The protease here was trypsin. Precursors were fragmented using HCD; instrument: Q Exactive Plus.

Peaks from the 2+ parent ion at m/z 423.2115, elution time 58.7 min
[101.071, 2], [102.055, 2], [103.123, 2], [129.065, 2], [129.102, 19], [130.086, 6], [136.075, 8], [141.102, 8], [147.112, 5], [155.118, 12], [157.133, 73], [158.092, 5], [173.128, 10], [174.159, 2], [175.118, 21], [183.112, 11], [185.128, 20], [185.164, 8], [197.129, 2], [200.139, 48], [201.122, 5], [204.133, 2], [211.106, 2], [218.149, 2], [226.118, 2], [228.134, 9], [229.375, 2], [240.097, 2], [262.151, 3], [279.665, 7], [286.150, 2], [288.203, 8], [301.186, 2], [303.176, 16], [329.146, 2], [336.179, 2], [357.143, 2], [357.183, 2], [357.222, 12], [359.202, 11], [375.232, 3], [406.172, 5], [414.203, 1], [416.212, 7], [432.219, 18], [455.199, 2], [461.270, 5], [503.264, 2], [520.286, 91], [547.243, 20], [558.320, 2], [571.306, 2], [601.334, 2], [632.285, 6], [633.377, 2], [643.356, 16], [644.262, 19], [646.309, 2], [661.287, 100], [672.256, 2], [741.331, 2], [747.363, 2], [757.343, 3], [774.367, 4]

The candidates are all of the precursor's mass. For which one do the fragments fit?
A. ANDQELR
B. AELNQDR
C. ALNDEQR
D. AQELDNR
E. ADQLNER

C

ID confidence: very likely
Labelled peaks:
175.118  y1
303.176  y2
432.219  y3
547.243  y4
661.287  y5
774.367  y6
185.128  b2
414.203  b4
158.092  y1-NH3
286.150  y2-NH3
644.262  y5-NH3
757.343  y6-NH3
157.133  a2
200.139  internal-LN-CO
228.134  internal-LN
101.071  imm. Q
102.055  imm. E